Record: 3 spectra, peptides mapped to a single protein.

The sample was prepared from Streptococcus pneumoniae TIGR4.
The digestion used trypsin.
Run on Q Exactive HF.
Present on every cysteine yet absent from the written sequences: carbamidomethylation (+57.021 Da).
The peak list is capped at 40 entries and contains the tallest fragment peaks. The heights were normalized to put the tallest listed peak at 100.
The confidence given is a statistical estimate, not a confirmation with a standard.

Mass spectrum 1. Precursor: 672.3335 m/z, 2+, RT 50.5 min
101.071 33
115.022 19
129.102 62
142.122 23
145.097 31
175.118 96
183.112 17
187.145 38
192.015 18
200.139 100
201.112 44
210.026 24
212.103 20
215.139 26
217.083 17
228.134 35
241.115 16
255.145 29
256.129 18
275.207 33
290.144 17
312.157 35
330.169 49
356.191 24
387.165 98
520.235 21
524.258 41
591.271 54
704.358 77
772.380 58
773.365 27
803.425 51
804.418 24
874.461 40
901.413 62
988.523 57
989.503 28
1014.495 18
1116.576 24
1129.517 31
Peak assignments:
ion	m/z
y1 +R	175.118
y2 +D	290.144
y4 +HP	524.258
y6 +TF	772.380
y7 +E	901.413
y8 +I	1014.495
y9 +D	1129.517
b2 +IT	215.139
b3 +D	330.169
b3-H2O	312.157
a2	187.145
Best candidate: ITDIETFHPDR
Probability correct: 99%
Also possible: -
Another precursor seems to contribute: NLQNAVIATEDR (2+), giving b2 228.134, b3 356.191, y4 520.235, y5 591.271, y6 704.358, y7 803.425, y8 874.461

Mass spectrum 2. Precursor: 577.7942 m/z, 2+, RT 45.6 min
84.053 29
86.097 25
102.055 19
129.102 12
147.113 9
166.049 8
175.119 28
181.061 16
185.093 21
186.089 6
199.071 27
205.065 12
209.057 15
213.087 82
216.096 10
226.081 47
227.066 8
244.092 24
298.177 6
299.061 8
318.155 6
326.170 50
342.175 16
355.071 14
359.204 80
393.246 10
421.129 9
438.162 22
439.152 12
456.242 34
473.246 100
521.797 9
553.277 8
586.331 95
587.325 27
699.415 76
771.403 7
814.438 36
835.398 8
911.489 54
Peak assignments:
ion	m/z
y1 +R	175.119
y3 +PS	359.204
y4 +N	473.246
y5 +L	586.331
y6 +L	699.415
y7 +D	814.438
y8 +P	911.489
b2 +EN	244.092
y3-NH3	342.175
b2-H2O	226.081
b2-NH3	227.066
b4-H2O	438.162
a1	102.055
a2	216.096
internal PS	185.093
internal PD	213.087
internal PDL	326.170
internal DLLN	456.242
imm L/I	86.097
Best candidate: ENPDLLNPSR
Probability correct: 99%
Also possible: -

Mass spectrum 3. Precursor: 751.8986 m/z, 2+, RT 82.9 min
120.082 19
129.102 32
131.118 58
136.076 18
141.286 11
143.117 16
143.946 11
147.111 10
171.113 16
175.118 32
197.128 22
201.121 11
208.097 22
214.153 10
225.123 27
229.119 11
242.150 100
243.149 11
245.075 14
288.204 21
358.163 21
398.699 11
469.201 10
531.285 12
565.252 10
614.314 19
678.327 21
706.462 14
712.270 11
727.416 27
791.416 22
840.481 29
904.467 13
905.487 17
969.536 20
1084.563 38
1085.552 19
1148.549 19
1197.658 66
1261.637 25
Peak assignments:
ion	m/z
y1 +R	175.118
y2 +L	288.204
y4 +NE	531.285
y5 +M[Oxidation]	678.327
y6 +L	791.416
y9 +DEL	1148.549
y10 +I	1261.637
b2 +LQ	242.150
y8-CH4SO	969.536
y9-CH4SO	1084.563
b2-NH3	225.123
a2	214.153
internal IDE	358.163
Best candidate: LQIDELLM[Oxidation]NELR
Probability correct: 99%
Also possible: -

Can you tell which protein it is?
Signal recognition particle protein (ffh, A0A0H2UQC2).

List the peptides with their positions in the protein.
LQIDELLMNELR (196-207), ITDIETFHPDR (280-290), ENPDLLNPSR (389-398).

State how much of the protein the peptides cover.
Coverage by residue: 33 of 523 (6%).